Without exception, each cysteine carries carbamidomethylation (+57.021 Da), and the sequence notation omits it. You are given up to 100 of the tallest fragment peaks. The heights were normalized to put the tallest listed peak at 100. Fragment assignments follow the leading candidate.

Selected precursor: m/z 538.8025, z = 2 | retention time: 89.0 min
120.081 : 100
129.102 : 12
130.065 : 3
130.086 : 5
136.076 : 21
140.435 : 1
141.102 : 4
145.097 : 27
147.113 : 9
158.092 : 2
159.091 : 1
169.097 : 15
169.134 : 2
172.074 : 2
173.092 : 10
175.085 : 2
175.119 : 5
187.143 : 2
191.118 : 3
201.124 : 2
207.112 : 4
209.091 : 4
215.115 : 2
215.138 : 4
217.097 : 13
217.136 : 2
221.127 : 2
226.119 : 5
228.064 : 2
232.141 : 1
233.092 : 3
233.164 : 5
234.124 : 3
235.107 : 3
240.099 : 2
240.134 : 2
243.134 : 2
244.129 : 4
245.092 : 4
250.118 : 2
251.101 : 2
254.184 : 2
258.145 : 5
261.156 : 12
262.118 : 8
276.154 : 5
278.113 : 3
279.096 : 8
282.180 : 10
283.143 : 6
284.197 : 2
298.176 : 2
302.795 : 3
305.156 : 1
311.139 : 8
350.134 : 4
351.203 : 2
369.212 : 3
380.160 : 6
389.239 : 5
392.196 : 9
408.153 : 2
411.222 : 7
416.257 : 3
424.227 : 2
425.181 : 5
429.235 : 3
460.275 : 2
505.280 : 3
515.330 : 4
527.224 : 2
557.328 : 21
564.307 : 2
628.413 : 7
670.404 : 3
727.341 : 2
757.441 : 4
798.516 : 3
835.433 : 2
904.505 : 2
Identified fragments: 120.081 [Imm-F], 145.097 [a2], 557.328 [y5], 169.097 [PA internal], 217.097 [FS-18 internal], 129.102 [y1-18], 173.092 [b2], 282.180 [LPA internal], 147.113 [y1], 411.222 [PAIE internal], 389.239 [y3], 276.154 [y2], 130.086 [y1-17], 258.145 [y2-18], 141.102 [PA-28 internal], 215.138 [IE-28 internal], 207.112 [FS-28 internal], 757.441 [y7], 235.107 [FS internal], 670.404 [y6], 369.212 [SLPA internal], 904.505 [y8], 298.176 [SLP internal], 460.275 [y4], 243.134 [IE internal], 201.124 [SL internal]
Putative peptide: TAFSLPAIEK
Conf.: confident, 99%
Close rivals: none close
Formula: C50H81N11O15
Calculated monoisotopic mass: 1075.5914 Da
Explained intensity: 58%
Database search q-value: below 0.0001
Protein's organism: Proteus mirabilis
Probable co-eluting peptide: YDAVLVAIGR (2+, m/z 538.81): 175.119 [y1], 232.141 [y2], 279.096 [b2], 350.134 [b3], 515.330 [y5], 628.413 [y6], 798.516 [y8]

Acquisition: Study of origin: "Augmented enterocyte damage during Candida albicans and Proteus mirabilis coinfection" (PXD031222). The study covers Candida albicans and Proteus mirabilis HI4320. Experimental condition: strain: HI4320; medium: KBM cell culture medium; treatment: none (unconditioned medium); time: 5 h. Enzymatic digestion was performed using trypsin. Which instrument? Q Exactive HF.